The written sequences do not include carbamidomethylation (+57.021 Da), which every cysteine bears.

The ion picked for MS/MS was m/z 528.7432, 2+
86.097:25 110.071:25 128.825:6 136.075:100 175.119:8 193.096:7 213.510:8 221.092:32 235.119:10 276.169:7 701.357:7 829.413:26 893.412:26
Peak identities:
175.119 y(1)
276.169 y(2)
893.412 y(8)
221.092 b(2)
701.357 y(6)-CH4SO
829.413 y(8)-CH4SO
193.096 a(2)
86.097 imm L/I
136.075 imm Y
Best candidate: YGADNM[+15.9949]ITR, confident, 99%
Formula: C43H69N13O16S
Calculated mass: 1055.4706 Da
Precursor error: +1.2 ppm
Matched intensity: 83%
Cleavages seen: 4 of 8
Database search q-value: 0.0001
Stretches of unproven order: A3-I7

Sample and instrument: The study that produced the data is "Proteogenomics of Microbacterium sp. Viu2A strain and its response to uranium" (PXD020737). Sample from Microbacterium sp. Sample details: strain: Viu2A. The protein sample was treated with trypsin for digestion. The measurements were made on Q Exactive HF.